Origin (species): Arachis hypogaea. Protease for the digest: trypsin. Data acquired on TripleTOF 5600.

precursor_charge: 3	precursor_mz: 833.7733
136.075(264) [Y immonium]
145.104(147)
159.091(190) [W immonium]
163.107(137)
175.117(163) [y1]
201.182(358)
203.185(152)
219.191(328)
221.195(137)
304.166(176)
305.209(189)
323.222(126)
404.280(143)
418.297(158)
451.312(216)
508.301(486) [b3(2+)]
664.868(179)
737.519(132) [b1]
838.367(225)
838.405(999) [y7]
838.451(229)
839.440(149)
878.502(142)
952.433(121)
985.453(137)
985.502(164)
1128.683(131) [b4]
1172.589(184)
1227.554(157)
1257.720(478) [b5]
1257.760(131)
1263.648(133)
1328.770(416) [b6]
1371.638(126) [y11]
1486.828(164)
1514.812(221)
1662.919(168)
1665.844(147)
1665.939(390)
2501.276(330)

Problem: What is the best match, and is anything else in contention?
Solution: (itraq8)-K(itraq8)YDLEAWFPSSQTYR (very high, 99%)

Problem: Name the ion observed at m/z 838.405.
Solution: At m/z 838.405 the ion is y7, which denotes the last 7 residues (PSSQTYR), charge 1+.